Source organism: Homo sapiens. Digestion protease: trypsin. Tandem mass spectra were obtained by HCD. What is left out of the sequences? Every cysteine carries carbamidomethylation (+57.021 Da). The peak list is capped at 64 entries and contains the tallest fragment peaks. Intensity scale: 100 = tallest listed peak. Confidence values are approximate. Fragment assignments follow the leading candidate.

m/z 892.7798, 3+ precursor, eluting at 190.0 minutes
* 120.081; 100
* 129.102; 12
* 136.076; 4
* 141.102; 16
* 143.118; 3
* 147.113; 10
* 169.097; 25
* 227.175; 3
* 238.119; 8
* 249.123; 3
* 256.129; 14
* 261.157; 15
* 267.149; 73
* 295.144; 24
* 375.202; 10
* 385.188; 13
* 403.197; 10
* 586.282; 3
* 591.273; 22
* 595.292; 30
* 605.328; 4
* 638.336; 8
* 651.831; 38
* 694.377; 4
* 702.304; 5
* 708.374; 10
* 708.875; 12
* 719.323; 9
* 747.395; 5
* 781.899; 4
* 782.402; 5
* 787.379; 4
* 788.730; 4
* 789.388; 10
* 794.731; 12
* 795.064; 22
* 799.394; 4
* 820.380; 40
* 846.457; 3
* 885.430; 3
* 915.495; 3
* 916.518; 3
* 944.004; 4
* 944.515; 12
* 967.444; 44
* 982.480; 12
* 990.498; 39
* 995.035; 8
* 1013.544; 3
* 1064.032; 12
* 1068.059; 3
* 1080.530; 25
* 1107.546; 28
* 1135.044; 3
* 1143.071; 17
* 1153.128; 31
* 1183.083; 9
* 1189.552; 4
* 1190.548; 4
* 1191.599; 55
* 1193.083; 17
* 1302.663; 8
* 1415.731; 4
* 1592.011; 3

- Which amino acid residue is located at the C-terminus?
  The residue is lysine (K).

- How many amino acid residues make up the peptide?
  Number of residues: 23.

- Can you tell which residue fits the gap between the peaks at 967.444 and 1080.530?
  Delta = 113.086; match: leucine or isoleucine (L/I) (residue mass 113.084).

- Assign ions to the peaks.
  y1 = 147.113, y2 = 261.157, y6 = 591.273, y7 = 719.323, y8 = 820.380, y9 = 967.444, y10 = 1080.530, y17^2 = 990.498, y18^2 = 1064.032, y19^2 = 1107.546, y20^2 = 1143.071, y21^2 = 1191.599, y21^3 = 794.731, b2 = 295.144, y1-H2O = 129.102, y7-NH3 = 702.304, y21-NH3^2 = 1183.083, a2 = 267.149, internal PA-CO = 141.102, internal PA = 169.097, internal LL = 227.175, internal PAS-H2O = 238.119, internal FT = 249.123, internal PAS = 256.129, internal FPAS = 403.197, internal PNRQYQ = 787.379, F immonium = 120.081, Y immonium = 136.076, y21^3+i = 795.064

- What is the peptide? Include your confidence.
  1) FFPASFPNRQYQLLFTQGSGENK: very strong, 99%